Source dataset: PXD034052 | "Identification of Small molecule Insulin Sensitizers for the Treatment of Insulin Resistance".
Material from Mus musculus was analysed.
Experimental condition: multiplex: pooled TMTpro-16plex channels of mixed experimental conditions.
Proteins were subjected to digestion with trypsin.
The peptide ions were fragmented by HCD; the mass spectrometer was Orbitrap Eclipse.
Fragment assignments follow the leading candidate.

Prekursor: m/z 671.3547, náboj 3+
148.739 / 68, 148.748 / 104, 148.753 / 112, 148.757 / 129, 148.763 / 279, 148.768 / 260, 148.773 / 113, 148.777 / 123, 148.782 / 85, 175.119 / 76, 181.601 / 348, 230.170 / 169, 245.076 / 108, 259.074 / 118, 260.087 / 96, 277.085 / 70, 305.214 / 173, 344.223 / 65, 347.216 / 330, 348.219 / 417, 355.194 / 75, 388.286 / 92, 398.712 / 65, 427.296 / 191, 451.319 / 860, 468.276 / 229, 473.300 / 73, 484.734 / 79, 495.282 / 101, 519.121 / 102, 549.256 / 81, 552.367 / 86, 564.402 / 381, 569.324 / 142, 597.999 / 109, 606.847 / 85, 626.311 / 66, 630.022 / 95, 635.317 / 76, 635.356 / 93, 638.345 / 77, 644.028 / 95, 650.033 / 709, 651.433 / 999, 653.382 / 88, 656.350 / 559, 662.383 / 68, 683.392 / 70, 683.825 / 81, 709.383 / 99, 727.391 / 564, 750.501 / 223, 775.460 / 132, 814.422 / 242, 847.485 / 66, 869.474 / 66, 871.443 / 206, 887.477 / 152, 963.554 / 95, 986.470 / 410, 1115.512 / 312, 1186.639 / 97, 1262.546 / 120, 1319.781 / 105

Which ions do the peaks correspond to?
451.319 y1 | 564.402 y2 | 651.433 y3 | 750.501 y4 | 468.276 b1 | 569.324 b2 | 656.350 b3 | 727.391 b4 | 814.422 b5 | 871.443 b6 | 986.470 b7 | 1115.512 b8 | 1262.546 b9 | 638.345 b3-H2O | 709.383 b4-H2O | 245.076 internal-DE | 259.074 internal-EM[+15.9949]-H2O | 260.087 internal-SGD | 277.085 internal-EM[+15.9949] | 305.214 tag ion

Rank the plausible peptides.
[+304.2071]-YTSASGDEM[+15.9949]VSLK[+304.2071] (confidence 0.99)

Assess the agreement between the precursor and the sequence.
A theoretical m/z of 671.3549 puts the error at -0.3 ppm.

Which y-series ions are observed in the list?
y1, y2, y3 and y4.

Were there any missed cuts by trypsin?
It has none.